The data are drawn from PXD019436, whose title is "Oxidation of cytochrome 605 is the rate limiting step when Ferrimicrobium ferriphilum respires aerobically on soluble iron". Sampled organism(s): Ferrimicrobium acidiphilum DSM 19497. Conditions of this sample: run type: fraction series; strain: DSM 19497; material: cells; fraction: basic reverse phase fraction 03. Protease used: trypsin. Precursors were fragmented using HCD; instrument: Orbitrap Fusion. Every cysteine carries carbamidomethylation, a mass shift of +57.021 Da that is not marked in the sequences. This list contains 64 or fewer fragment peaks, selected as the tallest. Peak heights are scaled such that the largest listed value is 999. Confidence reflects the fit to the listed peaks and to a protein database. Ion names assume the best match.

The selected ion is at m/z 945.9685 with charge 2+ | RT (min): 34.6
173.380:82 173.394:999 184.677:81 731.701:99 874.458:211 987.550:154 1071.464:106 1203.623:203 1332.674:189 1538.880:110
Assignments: 874.46 [y8] | 1203.62 [y11] | 1332.67 [y12] | 987.55 [y9]
Proposed peptides:
#1 DTITQESELGETELVAR, 90%
Modified residues: none | Calculated mass: 1889.9218 Da | Backbone bonds with an ion: 4 of 16 | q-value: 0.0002 | From protein: Cell wall synthesis protein Wag31 (FEAC_18950, A0A0D8FTG4) | Residues: 631-647 | Neutral mass: 1889.922 Da | Cleavage: one end was not made by the enzyme